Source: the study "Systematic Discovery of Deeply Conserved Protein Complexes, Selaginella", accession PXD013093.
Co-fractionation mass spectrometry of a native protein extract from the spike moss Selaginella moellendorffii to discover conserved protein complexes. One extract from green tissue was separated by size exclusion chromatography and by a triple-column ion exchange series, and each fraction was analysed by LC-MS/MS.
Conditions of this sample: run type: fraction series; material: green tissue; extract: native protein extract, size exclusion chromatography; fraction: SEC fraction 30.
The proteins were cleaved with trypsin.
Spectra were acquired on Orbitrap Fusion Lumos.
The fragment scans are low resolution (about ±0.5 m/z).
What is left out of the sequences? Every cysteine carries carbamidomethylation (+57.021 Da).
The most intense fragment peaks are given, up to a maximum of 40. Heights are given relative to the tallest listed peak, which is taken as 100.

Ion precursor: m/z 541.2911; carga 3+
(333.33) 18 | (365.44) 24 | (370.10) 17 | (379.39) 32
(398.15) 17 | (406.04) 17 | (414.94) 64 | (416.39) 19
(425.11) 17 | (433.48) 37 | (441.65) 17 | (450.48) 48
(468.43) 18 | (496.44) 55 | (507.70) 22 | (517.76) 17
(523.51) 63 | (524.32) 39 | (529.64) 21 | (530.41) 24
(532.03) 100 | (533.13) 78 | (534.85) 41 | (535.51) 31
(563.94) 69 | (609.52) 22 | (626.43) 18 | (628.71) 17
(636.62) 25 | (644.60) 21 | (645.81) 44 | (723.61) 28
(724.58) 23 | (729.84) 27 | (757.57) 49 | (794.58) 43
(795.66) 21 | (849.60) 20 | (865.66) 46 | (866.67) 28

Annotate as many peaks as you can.
y3 +SVK at 333.33; y4 +Y at 496.44; y5 +L at 609.52; y6 +N at 723.61; y7 +A at 794.58; y7++ at 398.15; y8 +A at 865.66; y8++ at 433.48; b7 at 757.57; b7++ at 379.39; b8++ +A at 414.94; b9++ +A at 450.48; b10++ +N at 507.70; b11++ +L at 563.94; b12++ +Y at 645.81; b8-H2O++ at 406.04; b12-H2O++ at 636.62; b6-H2O or y12++ at 626.43; p-H2O+++ at 535.51; y7 M+1 at 795.66; y8 M+1 at 866.67

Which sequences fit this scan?
- DRVADSIAANLYSVK	99%

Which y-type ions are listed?
y3, y4, y5, y6, y7 and y8.